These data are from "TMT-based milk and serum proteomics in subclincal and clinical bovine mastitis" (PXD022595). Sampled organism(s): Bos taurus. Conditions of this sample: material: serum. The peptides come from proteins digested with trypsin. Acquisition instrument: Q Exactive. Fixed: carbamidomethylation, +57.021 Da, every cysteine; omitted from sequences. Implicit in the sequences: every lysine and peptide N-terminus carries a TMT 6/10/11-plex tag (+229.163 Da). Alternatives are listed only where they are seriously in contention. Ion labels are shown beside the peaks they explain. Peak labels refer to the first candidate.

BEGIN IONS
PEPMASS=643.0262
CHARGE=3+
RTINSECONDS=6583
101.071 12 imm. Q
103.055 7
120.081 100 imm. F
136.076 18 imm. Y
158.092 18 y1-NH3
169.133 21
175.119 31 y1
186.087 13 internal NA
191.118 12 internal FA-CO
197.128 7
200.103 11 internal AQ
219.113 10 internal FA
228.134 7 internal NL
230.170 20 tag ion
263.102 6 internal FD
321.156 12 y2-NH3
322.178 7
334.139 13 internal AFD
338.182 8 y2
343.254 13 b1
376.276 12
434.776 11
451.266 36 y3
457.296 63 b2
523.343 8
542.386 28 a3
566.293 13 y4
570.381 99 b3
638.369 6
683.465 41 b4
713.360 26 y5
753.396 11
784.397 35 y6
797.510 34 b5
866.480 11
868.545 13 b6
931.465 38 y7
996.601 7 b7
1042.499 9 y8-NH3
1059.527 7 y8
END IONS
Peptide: LNLLNAQFAFDLYR - 99%
Formula: C88[13C]4H140N21[15N]O23
Bonds covered: 13 of 13
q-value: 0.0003
Protein: Serpin family D member 1 (SERPIND1, F6R4P6)
Precursor neutral mass: 1926.057 Da